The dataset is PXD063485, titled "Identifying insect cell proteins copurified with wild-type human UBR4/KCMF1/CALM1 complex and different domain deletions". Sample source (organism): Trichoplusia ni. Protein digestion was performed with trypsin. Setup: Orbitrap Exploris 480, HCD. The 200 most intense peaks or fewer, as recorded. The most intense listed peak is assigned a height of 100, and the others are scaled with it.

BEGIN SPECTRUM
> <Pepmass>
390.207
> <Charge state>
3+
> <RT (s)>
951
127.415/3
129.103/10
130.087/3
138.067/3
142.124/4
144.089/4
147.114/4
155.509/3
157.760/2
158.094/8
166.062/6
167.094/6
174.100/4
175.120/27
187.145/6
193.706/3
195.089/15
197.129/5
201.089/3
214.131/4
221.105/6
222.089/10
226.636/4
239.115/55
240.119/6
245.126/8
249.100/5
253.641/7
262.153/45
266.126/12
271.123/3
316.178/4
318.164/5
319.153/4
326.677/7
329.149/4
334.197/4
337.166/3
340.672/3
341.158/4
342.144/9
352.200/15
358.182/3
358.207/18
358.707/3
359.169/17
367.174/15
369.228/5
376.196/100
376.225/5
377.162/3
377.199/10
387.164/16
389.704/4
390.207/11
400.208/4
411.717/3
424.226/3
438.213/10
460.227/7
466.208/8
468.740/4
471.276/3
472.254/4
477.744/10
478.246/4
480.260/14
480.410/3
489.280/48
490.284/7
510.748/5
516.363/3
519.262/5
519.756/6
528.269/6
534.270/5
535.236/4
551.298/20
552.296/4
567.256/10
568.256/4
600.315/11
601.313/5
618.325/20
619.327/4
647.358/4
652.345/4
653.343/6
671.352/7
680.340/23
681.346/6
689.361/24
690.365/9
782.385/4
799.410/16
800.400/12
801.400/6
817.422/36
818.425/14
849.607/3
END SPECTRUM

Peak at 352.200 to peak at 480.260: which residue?
A residue mass of 128.059, that of glutamine (Q), matches the observed gap of 128.060.

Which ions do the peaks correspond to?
[(175.120, "y1+"), (262.153, "y2+"), (376.196, "y3+"), (489.280, "y4+"), (618.325, "y5+"), (689.361, "y6+"), (817.422, "y7+"), (477.744, "y8++"), (528.269, "y9++"), (352.200, "b3+"), (480.260, "b4+"), (551.298, "b5+"), (680.340, "b6+"), (340.672, "b6++"), (158.094, "y1-NH3+"), (245.126, "y2-NH3+"), (358.182, "y3-H2O+"), (359.169, "y3-NH3+"), (472.254, "y4-NH3+"), (600.315, "y5-H2O+"), (671.352, "y6-H2O+"), (799.410, "y7-H2O+"), (800.400, "y7-NH3+"), (400.208, "y7-H2O++"), (468.740, "y8-H2O++"), (519.262, "y9-H2O++"), (519.756, "y9-NH3++"), (197.129, "b2-H2O+"), (534.270, "b5-NH3+"), (187.145, "a2+"), (652.345, "a6+"), (390.207, "precursor+++"), (201.089, "internal-AE"), (221.105, "internal-TH-H2O"), (239.115, "internal-TH"), (266.126, "internal-HQ"), (329.149, "internal-QAE"), (337.166, "internal-HQA"), (367.174, "internal-THQ"), (438.213, "internal-THQA"), (466.208, "internal-HQAE"), (240.119, "internal-TH 13C"), (377.199, "y3+ 13C"), (478.246, "y8++ 13C"), (490.284, "y4+ 13C"), (552.296, "b5+ 13C"), (601.313, "y5-H2O+ 13C"), (619.327, "y5+ 13C"), (681.346, "b6+ 13C"), (690.365, "y6+ 13C"), (801.400, "y7-NH3+ 13C"), (818.425, "y7+ 13C")]

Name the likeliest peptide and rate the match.
* LTHQAEINSR, 99%

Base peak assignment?
m/z 376.196 is due to y3+, that is, the last 3 residues (NSR), charge 1+.

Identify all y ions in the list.
y1, y2, y3, y4, y5, y6, y7, y8 and y9.

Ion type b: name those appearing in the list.
b3, b4, b5 and b6.

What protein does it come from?
Ankyrin repeat domain-containing protein 17 isoform X1 (LOC113496677, A0A7E5VUF2), residues 1378 to 1387.